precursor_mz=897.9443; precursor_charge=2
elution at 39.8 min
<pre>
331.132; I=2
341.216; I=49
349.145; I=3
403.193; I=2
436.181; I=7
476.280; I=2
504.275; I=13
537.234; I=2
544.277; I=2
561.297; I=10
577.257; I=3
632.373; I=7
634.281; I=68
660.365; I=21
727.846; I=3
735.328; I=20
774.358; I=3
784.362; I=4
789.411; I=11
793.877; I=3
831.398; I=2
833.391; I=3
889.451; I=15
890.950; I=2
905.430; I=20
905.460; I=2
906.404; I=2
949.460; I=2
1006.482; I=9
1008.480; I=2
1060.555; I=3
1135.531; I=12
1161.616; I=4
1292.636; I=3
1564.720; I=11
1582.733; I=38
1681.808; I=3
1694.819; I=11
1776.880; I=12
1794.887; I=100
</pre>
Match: LVQYGVETGLTPTC(+57.02)EK, near certain
Modified residues: carbamidomethylation on C14 | Chemical formula: C78H127N19O27S | Precursor error: -7.2 ppm | Intensity explained: 88% | Cleavages seen: 12 of 15 | Order taken from the database: G9-L10, C14-K16
Assignments: 341.216 -> b3, 436.181 -> y3, 476.280 -> a4, 504.275 -> b4, 537.234 -> y4, 544.277 -> b5-NH3, 561.297 -> b5, 632.373 -> a6, 634.281 -> y5, 660.365 -> b6, 727.846 -> y13 2+, 735.328 -> y6, 789.411 -> b7, 831.398 -> y7-NH3, 889.451 -> prec-NH3 2+, 905.430 -> y8, 1006.482 -> y9, 1060.555 -> b10, 1135.531 -> y10, 1161.616 -> b11, 1564.720 -> y14-H2O, 1582.733 -> y14, 1681.808 -> y15, 1794.887 -> prec

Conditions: enzyme=trypsin.